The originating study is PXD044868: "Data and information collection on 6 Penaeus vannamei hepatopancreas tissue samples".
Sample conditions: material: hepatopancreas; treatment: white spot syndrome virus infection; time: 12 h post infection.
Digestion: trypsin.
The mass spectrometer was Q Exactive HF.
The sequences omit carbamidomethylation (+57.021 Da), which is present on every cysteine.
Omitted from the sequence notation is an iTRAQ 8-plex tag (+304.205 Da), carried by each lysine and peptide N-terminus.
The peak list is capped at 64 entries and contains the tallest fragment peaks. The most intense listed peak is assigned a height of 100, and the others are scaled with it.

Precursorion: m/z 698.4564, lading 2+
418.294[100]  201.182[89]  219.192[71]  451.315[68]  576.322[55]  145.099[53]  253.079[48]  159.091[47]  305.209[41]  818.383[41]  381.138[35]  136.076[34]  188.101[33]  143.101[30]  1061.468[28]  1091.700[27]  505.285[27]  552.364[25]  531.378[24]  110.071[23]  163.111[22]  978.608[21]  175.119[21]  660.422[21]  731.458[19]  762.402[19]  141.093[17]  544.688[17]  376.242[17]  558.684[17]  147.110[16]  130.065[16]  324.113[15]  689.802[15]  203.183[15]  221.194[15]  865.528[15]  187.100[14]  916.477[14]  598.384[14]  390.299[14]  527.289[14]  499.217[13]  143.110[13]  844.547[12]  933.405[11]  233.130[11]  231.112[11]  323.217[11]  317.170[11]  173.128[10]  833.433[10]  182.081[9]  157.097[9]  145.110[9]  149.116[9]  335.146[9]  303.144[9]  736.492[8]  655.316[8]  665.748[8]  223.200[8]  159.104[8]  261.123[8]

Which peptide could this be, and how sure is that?
LIEALTK, probability 95%

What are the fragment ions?
b1	418.294
y1	451.315
whole tag	305.209
y2	552.364
b2	531.378
y6	978.608
b3	660.422
b4	731.458
y5	865.528
a1	390.299
b5	844.547
y4	736.492

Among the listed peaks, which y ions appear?
y1, y2, y4, y5 and y6.